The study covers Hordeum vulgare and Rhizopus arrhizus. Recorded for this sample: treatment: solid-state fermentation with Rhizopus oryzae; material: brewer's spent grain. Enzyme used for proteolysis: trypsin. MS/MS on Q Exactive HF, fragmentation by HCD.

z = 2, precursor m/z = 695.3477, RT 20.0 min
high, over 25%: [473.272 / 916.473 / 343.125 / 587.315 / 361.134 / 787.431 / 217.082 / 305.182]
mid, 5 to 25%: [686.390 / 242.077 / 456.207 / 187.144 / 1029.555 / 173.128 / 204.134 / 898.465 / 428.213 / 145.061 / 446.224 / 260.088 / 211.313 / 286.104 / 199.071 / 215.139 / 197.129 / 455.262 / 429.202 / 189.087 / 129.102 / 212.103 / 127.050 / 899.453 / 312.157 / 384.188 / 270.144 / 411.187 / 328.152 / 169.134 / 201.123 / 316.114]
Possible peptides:
1. GSDTIETVNPATGK (prob. 50%)
2. GSDTLETVNPATGK (prob. 50%)
The I/L forms fit the peaks equally well.
Measured neutral mass: 1388.681 Da
Explained peaks for the leading candidate: 127.050 b2-H2O; 129.102 y1-H2O; 145.061 b2; 173.128 int(TV-CO); 187.144 int(TI-CO); 189.087 int(DT-CO); 197.129 int(TI-H2O); 199.071 int(DT-H2O); 201.123 int(TV); 204.134 y2; 212.103 int(NP); 215.139 int(TI); 217.082 int(DT); 242.077 b3-H2O; 260.088 b3; 270.144 int(PAT); 305.182 y3; 343.125 b4-H2O; 361.134 b4; 384.188 int(NPAT); 455.262 y5-H2O; 456.207 b5-H2O; 473.272 y5; 587.315 y6; 686.390 y7; 787.431 y8; 898.465 y9-H2O; 899.453 y9-NH3; 916.473 y9; 1029.555 y10